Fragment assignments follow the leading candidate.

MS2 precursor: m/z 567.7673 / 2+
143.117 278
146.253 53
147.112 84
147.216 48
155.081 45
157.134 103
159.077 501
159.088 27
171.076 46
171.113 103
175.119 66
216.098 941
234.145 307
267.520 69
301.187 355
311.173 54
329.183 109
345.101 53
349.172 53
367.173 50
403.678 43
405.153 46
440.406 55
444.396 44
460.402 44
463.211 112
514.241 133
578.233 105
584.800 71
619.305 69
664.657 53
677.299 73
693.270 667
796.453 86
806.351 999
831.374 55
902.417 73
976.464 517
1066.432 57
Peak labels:
ion	m/z
int(GL-CO)	143.117
y(1)	147.112
b(2)	159.077
int(GL)	171.113
b(3)	216.098
y(2)	234.145
a(4)	301.187
b(4)-H2O	311.173
b(4)	329.183
int(DDN)	345.101
y(3)	349.172
y(7)²⁺	403.678
y(4)	463.211
y(5)	578.233
y(6)	693.270
y(7)	806.351
y(8)-NH3	902.417
y(9)	976.464
Top hit: SAGLLDDNDSK 0.99
PTMs: none; Precursor error: +0.0 ppm; Share of listed intensity explained: 81%; Backbone bonds with an ion: 9 of 10; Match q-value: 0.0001; Protein: DNA repair and recombination protein RAD54-like (csb-1, Q93781); Protein positions: 139-149; Protein's organism: Caenorhabditis elegans; Precursor neutral mass: 1133.520 Da

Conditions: Species: Caenorhabditis elegans. Recorded for this sample: material: whole worm lysate, RNA bait pulldown; time: gravid adult; medium: NGM plates with E. coli HB101. Protease used: trypsin. Spectrometer: Q Exactive. The software merged each recognised isotope cluster into one peak at charge 1.